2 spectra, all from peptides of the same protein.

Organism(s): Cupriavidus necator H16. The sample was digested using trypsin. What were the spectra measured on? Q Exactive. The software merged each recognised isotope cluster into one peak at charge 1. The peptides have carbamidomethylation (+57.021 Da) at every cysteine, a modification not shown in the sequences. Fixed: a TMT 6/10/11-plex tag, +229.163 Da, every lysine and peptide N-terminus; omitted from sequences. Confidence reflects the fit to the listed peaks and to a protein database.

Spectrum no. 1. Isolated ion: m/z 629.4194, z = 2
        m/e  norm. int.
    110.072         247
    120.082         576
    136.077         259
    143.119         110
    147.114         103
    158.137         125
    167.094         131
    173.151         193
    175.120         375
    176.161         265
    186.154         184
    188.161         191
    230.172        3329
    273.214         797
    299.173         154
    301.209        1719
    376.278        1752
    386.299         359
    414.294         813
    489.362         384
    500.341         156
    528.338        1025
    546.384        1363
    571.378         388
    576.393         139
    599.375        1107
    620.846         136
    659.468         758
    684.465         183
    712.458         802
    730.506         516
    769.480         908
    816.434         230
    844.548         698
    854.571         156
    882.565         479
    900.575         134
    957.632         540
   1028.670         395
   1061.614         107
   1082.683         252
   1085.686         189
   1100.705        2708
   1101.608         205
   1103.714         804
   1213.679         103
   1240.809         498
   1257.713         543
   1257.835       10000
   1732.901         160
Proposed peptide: ALNALGIK (confident)
Peaks accounted for:
  230.172 whole tag
  273.214 a(1)
  299.173 LNA internal
  301.209 b(1)
  376.278 y(1)
  386.299 a(2)
  414.294 b(2)
  489.362 y(2)
  500.341 a(3)
  528.338 b(3)
  546.384 y(3)
  571.378 a(4)
  599.375 b(4)
  659.468 y(4)
  684.465 a(5)
  712.458 b(5)
  730.506 y(5)
  769.480 b(6)
  844.548 y(6)
  854.571 a(7)
  882.565 b(7)
  957.632 y(7)
  1257.835 precursor

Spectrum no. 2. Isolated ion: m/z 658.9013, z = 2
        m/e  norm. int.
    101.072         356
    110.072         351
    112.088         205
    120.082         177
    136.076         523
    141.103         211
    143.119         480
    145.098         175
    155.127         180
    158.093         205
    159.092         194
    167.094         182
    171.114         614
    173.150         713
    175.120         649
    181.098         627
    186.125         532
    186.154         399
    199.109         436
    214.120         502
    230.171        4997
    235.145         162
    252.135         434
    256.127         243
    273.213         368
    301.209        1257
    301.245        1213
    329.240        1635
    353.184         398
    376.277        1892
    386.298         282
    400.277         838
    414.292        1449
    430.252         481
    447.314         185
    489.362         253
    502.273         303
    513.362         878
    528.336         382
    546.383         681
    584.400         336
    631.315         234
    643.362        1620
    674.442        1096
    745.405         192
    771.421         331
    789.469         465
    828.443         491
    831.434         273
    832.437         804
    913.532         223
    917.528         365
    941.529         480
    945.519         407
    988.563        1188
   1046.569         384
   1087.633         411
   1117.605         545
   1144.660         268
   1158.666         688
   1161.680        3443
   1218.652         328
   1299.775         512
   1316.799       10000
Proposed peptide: VAQDQGIK (confident)
Peaks accounted for:
  101.072 imm(Q)
  230.171 whole tag
  301.245 a(1)
  329.240 b(1)
  376.277 y(1)
  400.277 b(2)
  489.362 y(2)
  528.336 b(3)
  546.383 y(3)
  643.362 b(4)
  674.442 y(4)
  771.421 b(5)
  789.469 y(5)
  828.443 b(6)
  913.532 a(7)
  917.528 y(6)
  941.529 b(7)
  988.563 y(7)
  1316.799 precursor

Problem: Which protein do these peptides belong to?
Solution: Small ribosomal subunit protein uS11 (rpsK, Q0K643).

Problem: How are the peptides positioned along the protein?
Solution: VAQDQGIK (76-83), ALNALGIK (102-109).

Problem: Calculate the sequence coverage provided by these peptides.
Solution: Coverage: 16 of 132 residues, 12%.